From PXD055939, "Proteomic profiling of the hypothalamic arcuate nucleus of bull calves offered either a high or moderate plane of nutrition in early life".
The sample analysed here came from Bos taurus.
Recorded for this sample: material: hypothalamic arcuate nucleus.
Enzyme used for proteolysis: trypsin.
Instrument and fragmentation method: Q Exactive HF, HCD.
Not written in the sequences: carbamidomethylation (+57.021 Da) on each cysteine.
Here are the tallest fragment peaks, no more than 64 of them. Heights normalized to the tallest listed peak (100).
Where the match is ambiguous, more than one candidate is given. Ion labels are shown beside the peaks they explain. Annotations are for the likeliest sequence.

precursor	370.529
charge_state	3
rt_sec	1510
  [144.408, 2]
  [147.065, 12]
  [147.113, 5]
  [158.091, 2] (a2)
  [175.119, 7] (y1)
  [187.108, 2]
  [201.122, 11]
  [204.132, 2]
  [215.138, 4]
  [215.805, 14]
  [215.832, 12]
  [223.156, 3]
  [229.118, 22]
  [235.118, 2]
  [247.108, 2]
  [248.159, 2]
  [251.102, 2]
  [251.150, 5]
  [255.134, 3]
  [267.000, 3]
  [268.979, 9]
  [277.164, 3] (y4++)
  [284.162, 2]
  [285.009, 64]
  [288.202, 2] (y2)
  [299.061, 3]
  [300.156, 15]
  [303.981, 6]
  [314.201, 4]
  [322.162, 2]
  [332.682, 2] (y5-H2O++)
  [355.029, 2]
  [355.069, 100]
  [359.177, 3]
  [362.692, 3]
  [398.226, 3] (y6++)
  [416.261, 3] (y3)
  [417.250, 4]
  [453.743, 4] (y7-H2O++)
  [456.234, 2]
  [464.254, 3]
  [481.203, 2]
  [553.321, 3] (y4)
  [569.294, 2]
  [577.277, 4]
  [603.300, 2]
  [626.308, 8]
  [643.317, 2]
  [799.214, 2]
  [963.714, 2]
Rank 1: NAELEHQLR (confidence 85%)
Theoretical neutral mass: 1108.5625 Da
Explained intensity: 8%
Protein's organism: Bos taurus
Neutral mass: 1108.565 Da